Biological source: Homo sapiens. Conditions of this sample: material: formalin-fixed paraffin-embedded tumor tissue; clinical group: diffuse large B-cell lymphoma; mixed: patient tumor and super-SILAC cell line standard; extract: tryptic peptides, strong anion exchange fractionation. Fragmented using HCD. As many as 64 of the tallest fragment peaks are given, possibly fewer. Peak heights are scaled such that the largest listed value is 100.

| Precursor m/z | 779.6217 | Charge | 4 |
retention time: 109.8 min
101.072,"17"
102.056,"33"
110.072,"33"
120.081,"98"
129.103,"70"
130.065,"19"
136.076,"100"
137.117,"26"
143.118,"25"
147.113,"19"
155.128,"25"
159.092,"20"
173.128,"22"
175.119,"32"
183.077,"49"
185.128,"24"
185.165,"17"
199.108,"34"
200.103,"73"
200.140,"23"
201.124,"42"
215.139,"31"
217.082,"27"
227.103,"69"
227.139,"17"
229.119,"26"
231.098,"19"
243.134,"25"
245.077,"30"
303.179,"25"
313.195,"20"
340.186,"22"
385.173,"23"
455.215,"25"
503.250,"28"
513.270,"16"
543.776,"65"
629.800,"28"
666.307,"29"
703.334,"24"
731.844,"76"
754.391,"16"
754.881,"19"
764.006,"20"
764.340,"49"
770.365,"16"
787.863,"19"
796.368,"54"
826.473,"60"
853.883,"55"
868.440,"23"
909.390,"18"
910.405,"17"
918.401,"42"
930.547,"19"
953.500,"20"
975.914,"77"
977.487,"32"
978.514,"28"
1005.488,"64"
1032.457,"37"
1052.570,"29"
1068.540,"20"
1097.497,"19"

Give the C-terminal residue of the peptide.
That is arginine (R).

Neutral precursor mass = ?
M = (m/z − 1.00728) × 4 = 3114.458 Da.

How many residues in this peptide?
27 residues long.

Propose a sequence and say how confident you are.
LSLKPSEAPELDEDEGFGDWSQRPEQR (99%)

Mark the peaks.
y1: 175.119
y2: 303.179
y8^2: 543.776
y10^2: 629.800
y11^2: 703.334
y12^2: 731.844
y13^2: 796.368
y14^2: 853.883
y15^2: 918.401
y16^2: 975.914
y17^2: 1032.457
y19^3: 764.006
b2: 201.124
b8: 826.473
b10: 1052.570
y8-H2O: 1068.540
y15-H2O^2: 909.390
a2: 173.128
int PEL: 340.186
int PSEA: 385.173
int PELD: 455.215
immonium Q: 101.072
immonium E: 102.056
immonium F: 120.081
immonium W: 159.092
y19^3 13C: 764.340

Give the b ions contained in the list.
b2, b8 and b10.